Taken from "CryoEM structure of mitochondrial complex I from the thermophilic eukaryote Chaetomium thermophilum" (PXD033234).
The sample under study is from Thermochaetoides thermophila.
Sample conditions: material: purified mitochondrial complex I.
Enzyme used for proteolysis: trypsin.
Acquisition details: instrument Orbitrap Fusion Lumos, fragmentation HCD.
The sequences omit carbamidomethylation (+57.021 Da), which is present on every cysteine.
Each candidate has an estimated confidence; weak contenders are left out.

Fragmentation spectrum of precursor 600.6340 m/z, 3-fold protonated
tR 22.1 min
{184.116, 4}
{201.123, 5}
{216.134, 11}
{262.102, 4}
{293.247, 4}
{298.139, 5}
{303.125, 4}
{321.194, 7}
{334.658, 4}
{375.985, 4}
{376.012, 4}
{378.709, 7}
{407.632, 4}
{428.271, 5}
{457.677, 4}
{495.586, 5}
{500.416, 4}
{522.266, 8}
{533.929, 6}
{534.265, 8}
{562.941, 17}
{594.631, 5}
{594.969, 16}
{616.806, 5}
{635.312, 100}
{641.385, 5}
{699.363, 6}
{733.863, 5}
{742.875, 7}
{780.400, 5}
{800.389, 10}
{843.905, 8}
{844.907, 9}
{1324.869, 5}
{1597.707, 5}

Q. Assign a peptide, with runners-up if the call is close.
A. LSDSKPEATDDNVPRR (firm, 99%)

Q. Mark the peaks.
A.
m/z 428.27: y3
m/z 641.39: y5
m/z 321.19: y5++
m/z 378.71: y6++
m/z 522.27: y9++
m/z 635.31: y11++
m/z 699.36: y12++
m/z 742.88: y13++
m/z 495.59: y13+++
m/z 800.39: y14++
m/z 533.93: y14+++
m/z 843.91: y15++
m/z 562.94: y15+++
m/z 201.12: b2
m/z 733.86: y13-H2O++
m/z 298.14: b3-H2O
m/z 594.63: precursor-H2O+++
m/z 216.13: int(SK)
m/z 534.27: y14+++ isotope